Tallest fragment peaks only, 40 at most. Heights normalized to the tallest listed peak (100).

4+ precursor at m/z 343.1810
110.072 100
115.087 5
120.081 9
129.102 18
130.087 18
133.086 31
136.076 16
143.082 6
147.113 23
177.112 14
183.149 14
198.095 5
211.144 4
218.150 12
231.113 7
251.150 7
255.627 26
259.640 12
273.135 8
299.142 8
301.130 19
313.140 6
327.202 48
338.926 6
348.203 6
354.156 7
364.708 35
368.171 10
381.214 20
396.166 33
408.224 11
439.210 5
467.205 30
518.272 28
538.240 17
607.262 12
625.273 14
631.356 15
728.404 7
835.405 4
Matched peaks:
| m/z | ion |
|---|---|
| 147.113 | y1 +K |
| 218.150 | y2 +A |
| 381.214 | y3 +Y |
| 518.272 | y4 +H |
| 259.640 | y4^2 |
| 631.356 | y5 +L |
| 728.404 | y6 +P |
| 364.708 | y6^2 |
| 408.224 | y7^2 +S |
| 129.102 | y1-H2O |
| 130.087 | y1-NH3 |
| 396.166 | b3-NH3 |
| 198.095 | b3-H2O^2 |
| 467.205 | b4-NH3 |
| 538.240 | b5-NH3 |
| 625.273 | b6-NH3 |
| 313.140 | b6-NH3^2 |
| 835.405 | b8-NH3 |
| 338.926 | prec-NH3^4 |
| 115.087 | AA-CO internal |
| 143.082 | AA internal |
| 183.149 | PL-CO internal |
| 211.144 | PL internal |
| 251.150 | LH internal |
| 273.135 | HY-CO internal |
| 301.130 | HY internal |
| 348.203 | PLH internal |
| 110.072 | imm. H |
| 120.081 | imm. F |
| 136.076 | imm. Y |
Best candidate: QFHAASPLHYAK
P(correct): 0.99
Modified residues: none
Molecular formula: C64H92N18O16
Explained intensity: 75%
Protein match: BTB/POZ domain-containing protein 17 (Btbd17, Q9DB72)
Location: 291-302
Peptide ends: one end was not made by the enzyme

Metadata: The material is from Mus musculus. Proteins were subjected to digestion with trypsin. Recorded on Q Exactive.